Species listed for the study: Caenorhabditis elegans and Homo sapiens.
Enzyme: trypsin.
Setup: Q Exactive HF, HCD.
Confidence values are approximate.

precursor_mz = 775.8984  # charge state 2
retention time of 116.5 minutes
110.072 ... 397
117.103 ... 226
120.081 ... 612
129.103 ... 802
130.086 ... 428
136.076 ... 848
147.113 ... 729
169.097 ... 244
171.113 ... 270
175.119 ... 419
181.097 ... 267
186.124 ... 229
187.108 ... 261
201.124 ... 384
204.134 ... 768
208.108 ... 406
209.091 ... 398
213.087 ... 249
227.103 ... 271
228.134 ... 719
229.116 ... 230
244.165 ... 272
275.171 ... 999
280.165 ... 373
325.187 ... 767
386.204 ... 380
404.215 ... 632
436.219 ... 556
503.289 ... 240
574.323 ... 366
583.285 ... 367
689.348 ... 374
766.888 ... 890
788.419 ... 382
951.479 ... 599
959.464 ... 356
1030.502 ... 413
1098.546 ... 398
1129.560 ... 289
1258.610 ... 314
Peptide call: QPVQFYVDAVEAGK
Est. probability: 99%
Precursor error: +3.0 ppm
Matched intensity: 85%
Organism: Caenorhabditis elegans
Observed mass: 1549.782 Da
Stretches of unproven order: Q1-V3
Peak assignments: {"y1+": 147.11, "y2+": 204.13, "y3+": 275.17, "y4+": 404.22, "y5+": 503.29, "y6+": 574.32, "y7+": 689.35, "y8+": 788.42, "y9+": 951.48, "y10+": 1098.55, "b3+": 325.19, "y1-H2O+": 129.10, "y1-NH3+": 130.09, "y2-H2O+": 186.12, "y2-NH3+": 187.11, "y4-H2O+": 386.20, "b2-H2O+": 208.11, "b2-NH3+": 209.09, "b4-NH3+": 436.22, "b5-NH3+": 583.29, "b8-H2O+": 959.46, "b9-H2O+": 1030.50, "b10-H2O+": 1129.56, "b11-H2O+": 1258.61, "prec-H2O++": 766.89, "AV internal": 171.11, "VE-CO internal": 201.12, "VQ internal": 228.13, "VE internal": 229.12, "imm F": 120.08, "imm Y": 136.08}